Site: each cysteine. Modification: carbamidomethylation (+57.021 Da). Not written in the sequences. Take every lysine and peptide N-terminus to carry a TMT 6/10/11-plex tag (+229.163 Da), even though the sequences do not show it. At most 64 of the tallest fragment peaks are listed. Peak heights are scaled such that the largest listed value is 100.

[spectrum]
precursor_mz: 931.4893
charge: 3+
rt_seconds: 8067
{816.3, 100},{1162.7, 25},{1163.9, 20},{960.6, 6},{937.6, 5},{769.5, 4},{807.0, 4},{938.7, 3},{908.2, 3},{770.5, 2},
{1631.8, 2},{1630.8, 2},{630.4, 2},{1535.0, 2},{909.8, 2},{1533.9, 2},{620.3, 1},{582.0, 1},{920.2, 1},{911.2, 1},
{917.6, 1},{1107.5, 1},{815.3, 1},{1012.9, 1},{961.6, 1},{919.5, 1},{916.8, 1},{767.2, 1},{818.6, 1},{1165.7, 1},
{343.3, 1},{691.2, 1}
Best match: LPLTDPAPQPPPMTFPTAAGTSEAR, probability 0.90
PTMs: only the fixed ones | Theoretical neutral mass: 2791.4418 Da | Precursor error: +1.5 ppm | Bond coverage: 6 of 24 | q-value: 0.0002 | Measured neutral mass: 2791.446 Da | Residues whose order the peaks leave open: L1-D5, P6-A7, P8-Q9, P11-T14, P16-R25
Matched peaks: 960.6 y10, 1107.5 y11, 1630.8 y16, 816.3 y16^2, 769.5 b5, 937.6 b7, 1162.7 b9, 630.4 b10^2, 807.0 y16-H2O^2, 908.2 b15-H2O^2, 770.5 b5 13C, 938.7 b7 13C, 961.6 y10 13C, 1163.9 b9 13C, 1631.8 y16 13C

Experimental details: Species of origin: Paratrimastix pyriformis. Recorded for this sample: material: cells; tmt channels: differential centrifugation subcellular fractions (LOPIT). enzyme=trypsin. Note that the data were acquired on Orbitrap Fusion with CID fragmentation. Fragment tolerance: 0.5 m/z.